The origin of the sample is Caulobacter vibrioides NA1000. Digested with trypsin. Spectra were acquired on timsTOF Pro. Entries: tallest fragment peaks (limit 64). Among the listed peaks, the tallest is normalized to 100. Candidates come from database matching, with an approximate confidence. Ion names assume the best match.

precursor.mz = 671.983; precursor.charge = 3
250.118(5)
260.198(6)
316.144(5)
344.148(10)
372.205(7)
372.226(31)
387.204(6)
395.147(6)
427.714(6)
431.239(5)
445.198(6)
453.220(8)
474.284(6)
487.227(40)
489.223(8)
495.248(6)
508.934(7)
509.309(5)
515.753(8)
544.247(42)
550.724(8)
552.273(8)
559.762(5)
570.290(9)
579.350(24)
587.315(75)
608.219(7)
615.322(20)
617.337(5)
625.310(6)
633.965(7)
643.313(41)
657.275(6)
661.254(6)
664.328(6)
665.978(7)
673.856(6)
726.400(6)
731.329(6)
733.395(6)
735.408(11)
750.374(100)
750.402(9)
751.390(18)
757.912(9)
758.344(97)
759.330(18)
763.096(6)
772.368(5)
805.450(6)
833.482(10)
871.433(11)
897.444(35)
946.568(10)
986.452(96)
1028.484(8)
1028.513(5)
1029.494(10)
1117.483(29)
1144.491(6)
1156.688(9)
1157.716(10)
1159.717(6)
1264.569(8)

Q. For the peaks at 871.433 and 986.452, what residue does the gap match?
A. The gap equals 115.019 and corresponds to aspartate (D), which has a residue mass of 115.027.

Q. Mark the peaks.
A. 372.226 is y3 | 587.315 is y5 | 750.374 is y6 | 897.444 is y7 | 1028.484 is y8 | 372.205 is b3 | 487.227 is b4 | 544.247 is b5 | 643.313 is b6 | 758.344 is b7 | 871.433 is b8 | 986.452 is b9 | 1117.483 is b10 | 1264.569 is b11 | 570.290 is y5-17 | 625.310 is b6-18 | 615.322 is a6 | 665.978 is parent-18(3+) | 1029.494 is y8 isotope

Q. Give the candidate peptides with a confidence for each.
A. {"RNTDGVDLDMFYSQPQK": 0.99}

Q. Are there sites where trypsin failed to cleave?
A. 1 found, after R1.

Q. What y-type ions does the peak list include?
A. y3, y5, y6, y7 and y8.

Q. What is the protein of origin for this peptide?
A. TonB-dependent outer membrane receptor (CCNA_01155, A0A0H3C8S1), residues 182 to 198.